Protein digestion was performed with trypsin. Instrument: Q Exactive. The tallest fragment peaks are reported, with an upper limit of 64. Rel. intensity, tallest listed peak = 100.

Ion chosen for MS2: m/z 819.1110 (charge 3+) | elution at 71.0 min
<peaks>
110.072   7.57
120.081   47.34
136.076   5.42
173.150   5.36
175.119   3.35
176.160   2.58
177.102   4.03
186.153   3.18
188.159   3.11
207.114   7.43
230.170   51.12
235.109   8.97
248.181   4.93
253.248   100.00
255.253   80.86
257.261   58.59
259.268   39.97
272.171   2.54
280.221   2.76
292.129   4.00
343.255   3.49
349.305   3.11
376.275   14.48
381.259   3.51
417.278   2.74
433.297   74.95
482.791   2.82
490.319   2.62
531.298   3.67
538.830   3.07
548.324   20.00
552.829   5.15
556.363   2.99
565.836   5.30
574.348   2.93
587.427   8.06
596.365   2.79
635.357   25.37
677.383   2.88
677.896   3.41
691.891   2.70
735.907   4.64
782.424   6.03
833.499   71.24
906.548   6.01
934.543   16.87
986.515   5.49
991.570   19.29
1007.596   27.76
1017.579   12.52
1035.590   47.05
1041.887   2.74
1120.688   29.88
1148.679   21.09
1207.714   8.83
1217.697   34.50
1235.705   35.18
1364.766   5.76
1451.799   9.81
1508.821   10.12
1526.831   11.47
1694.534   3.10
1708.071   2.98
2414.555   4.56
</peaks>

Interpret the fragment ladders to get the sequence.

Precursor: m/z 819.1110; charge: 3+; neutral mass: 2454.311 Da.

Stepping through the y ions from the C-terminus, beginning from water plus a proton (19.018):
y1 376.275: +357.257 = K(+229.16)
y2 433.297: +57.022 = G
y3 548.324: +115.027 = a gap consistent with D
y4 635.357: +87.033 = S
y5 782.424: +147.067 = F
y7 986.515: +204.091 = a gap, perhaps F + G
Taking the last y ion from MH+ leaves 1468.80 = an unassigned stretch

b ions read from the N-terminal end; the starting point is a proton (1.007):
b1 587.427: +586.420 = K(+229.16) with the terminal +229.16
b3 833.499: +246.072 = a gap, perhaps D + M
b4 934.543: +101.044 = T
b5 1035.590: +101.047 = T
b6 1148.679: +113.089 = L/I
b7 1235.705: +87.026 = S
b(n) 1526.831: +291.126 = a gap, perhaps Q + Y

Between the cleavages of b 1235.705 and y 986.515, by the precursor mass: 234.11 = a gap, perhaps A + Y, or F + S, or H + P
Between the cleavages of b 1526.831 and y 986.515, by the precursor mass: 57.02 = G
Between the cleavages of b 1526.831 and y 782.424, by the precursor mass: 147.07 = F

From these steps alone: [TMT6plex]-K[TMT6plex]<gap 246.072>TTLS<gap 234.11>GFFS<gap 115.027>GK[TMT6plex]. I and L are not distinguished.

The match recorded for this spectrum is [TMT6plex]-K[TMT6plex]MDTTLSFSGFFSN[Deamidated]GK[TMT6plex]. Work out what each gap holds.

MD weighs 246.067, for the gap of 246.072.
FS weighs 234.100, for the gap of 234.11.
N[Deamidated] weighs 115.027, for the gap of 115.027.
Whole peptide: calculated 2454.307 Da, measured 2454.311.

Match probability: 0.99
Annotated peaks:
433.297: y2
833.499: b3
230.170: tag ion
120.081: imm F
1035.590: b5
1235.705: b7
1217.697: b7-H2O
1007.596: a5
635.357: y4
1148.679: b6
548.324: y3
934.543: b4
376.275: y1
1017.579: b5-H2O
1526.831: b10
1508.821: b10-H2O
1451.799: b9-H2O
235.109: int SF
1207.714: a7
587.427: b1
207.114: int SF-CO
782.424: y5
906.548: a4
1364.766: b8-H2O
986.515: y7
565.836: b6-H2O++
292.129: int FSG
531.298: y3-NH3
691.891: b8++